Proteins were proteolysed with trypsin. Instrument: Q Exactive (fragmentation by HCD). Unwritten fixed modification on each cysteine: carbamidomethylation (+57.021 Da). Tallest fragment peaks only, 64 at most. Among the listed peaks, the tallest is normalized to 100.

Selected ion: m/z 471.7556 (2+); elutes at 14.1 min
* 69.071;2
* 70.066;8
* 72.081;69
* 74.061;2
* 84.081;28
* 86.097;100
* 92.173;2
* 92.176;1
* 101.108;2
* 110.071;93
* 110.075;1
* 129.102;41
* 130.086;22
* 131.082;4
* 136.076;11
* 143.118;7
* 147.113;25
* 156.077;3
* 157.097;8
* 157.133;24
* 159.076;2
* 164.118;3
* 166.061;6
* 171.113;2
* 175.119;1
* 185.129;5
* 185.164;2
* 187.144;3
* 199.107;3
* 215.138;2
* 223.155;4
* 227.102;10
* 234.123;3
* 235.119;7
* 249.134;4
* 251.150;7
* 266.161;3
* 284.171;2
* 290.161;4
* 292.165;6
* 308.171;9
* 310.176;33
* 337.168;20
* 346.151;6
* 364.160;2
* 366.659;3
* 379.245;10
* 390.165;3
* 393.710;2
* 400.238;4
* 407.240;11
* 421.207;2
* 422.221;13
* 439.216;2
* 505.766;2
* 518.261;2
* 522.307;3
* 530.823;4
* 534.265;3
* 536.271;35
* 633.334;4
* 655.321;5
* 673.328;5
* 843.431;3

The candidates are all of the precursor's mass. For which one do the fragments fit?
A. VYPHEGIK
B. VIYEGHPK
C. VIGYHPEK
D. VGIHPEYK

Option D: VGIHPEYK. Count of matched b and y ions: 4 for A, 3 for B, 5 for C and 12 for D.

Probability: 0.99
Assigned peaks: 70.066 Imm-P, 72.081 Imm-V, 84.081 Imm-K-NH3, 86.097 Imm-L/I, 101.108 Imm-K, 110.071 Imm-H, 129.102 a2, 130.086 y1-NH3, 136.076 Imm-Y, 143.118 internal-GI-CO, 147.113 y1, 157.097 b2, 171.113 internal-GI, 199.107 internal-PE-CO, 223.155 internal-IH-CO, 227.102 internal-PE, 235.119 internal-HP, 251.150 internal-IH, 292.165 y2-H2O, 308.171 internal-GIH, 310.176 y2, 337.168 y5^2, 346.151 internal-HPE-H2O, 364.160 internal-HPE, 379.245 a4, 390.165 internal-PEY, 393.710 y6^2, 407.240 b4, 421.207 y3-H2O, 422.221 y7^2, 439.216 y3, 518.261 y4-H2O, 536.271 y4, 633.334 b6, 655.321 y5-H2O, 673.328 y5, 843.431 y7